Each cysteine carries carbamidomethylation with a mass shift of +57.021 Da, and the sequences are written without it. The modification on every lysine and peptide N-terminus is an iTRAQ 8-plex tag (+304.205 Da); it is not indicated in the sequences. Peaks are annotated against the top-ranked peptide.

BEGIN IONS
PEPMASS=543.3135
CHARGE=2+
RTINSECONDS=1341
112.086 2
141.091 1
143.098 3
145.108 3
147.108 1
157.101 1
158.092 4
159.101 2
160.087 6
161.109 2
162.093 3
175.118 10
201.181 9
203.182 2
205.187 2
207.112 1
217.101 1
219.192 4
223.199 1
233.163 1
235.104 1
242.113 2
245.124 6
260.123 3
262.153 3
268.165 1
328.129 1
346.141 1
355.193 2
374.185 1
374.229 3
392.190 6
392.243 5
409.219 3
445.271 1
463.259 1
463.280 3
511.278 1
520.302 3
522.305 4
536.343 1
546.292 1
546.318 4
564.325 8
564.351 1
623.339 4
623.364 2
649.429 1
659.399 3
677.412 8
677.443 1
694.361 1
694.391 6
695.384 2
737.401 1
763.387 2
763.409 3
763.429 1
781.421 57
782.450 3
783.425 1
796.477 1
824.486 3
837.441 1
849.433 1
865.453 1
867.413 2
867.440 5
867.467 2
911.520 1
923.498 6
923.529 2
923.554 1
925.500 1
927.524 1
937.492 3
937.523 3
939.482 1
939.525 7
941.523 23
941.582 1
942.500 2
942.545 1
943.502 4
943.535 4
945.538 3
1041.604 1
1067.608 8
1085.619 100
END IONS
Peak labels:
| m/z | ion |
|---|---|
| 112.086 | imm. R-NH3 |
| 158.092 | y1-NH3 |
| 175.118 | y1 |
| 245.124 | y2-NH3 |
| 262.153 | y2 |
| 392.190 | y3-NH3 |
| 392.243 | b1 |
| 409.219 | y3 |
| 445.271 | b2-H2O |
| 463.280 | b2 |
| 522.305 | y4 |
| 536.343 | a3 |
| 546.318 | b3-H2O |
| 564.325 | b3 |
| 623.339 | y5 |
| 659.399 | b4-H2O |
| 677.412 | b4 |
| 694.391 | y6 |
| 824.486 | b5 |
| 911.520 | b6 |
| 1085.619 | prec |
Proposed peptide: SATLFSR (0.99)
PTMs: only the fixed ones; Matched intensity: 45%; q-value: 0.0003; Protein: ATP-citrate synthase (Acly, Q91V92); Protein positions: 479-485; Neutral mass: 1084.612 Da

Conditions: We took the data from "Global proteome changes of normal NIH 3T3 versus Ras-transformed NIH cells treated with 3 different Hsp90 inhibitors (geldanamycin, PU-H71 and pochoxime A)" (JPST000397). The biological material was derived from Mus musculus. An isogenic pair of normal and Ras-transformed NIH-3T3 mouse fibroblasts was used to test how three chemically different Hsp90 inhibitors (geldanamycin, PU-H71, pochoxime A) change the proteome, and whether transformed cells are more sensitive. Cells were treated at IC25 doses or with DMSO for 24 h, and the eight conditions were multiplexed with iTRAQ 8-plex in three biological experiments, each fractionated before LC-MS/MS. Conditions of this sample: material: cultured fibroblast cells; time: 24 h treatment; medium: DMEM with 10% fetal bovine serum; mixed in run: normal NIH-3T3 and Ras-transformed NIH-3T3 cells treated with vehicle (DMSO), geldanamycin, PU-H71 or pochoxime A. Proteolytic enzyme: trypsin. Acquisition instrument: TripleTOF 5600.